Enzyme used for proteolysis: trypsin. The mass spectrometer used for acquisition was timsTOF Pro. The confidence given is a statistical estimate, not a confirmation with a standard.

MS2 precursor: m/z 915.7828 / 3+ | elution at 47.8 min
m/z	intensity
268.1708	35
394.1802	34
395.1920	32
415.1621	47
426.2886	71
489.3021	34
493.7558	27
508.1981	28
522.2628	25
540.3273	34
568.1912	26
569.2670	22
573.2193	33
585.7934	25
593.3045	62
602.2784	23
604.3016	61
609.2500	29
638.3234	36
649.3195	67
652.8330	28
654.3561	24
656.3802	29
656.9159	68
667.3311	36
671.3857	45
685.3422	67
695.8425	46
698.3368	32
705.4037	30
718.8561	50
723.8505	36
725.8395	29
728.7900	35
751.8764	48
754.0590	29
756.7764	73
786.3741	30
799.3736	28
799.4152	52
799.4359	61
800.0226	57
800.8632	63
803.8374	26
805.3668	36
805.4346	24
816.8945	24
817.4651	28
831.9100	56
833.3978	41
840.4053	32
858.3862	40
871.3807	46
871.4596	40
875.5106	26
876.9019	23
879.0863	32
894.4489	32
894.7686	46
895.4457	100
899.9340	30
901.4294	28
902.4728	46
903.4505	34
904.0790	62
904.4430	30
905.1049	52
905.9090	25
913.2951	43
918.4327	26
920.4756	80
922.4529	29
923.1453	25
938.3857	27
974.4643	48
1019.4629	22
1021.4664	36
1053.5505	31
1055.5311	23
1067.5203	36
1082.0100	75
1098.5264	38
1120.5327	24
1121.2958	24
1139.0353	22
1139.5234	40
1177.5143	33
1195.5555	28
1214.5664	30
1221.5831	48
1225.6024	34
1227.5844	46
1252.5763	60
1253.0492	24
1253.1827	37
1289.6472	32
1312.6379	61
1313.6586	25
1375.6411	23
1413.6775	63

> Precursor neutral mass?
(m/z − 1.00728) × 3 = 2744.327 Da.

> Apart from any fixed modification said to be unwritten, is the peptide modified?
Yes, as follows: oxidation on M12.

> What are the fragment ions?
489.3021: y4
805.4346: y7
920.4756: y8
1067.5203: y9
1225.6024: y11
1312.6379: y12
1413.6775: y13
1252.5763: y23(2+)
671.3857: b6
799.4359: b7
593.3045: b11(2+)
1021.4664: b19(2+)
902.4728: y8-H2O
903.4505: y8-NH3
604.3016: y11-H2O(2+)
698.3368: y13-H2O(2+)
654.3561: b6-NH3
751.8764: b14-H2O(2+)
904.4430: b17-H2O(2+)
894.4489: p-CH4SO(3+)

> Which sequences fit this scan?
  LKDLNSQADSLM[+15.9949]TSSAFDTSQVKDK - very high, 99%

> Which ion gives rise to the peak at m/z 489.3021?
It is y4 at m/z 489.3021: the last 4 residues (VKDK), charge 1+.

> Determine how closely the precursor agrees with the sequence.
Theory gives m/z 915.7798; the error is then +3.3 ppm.

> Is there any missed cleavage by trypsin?
It contains 2, located after K2 and K23.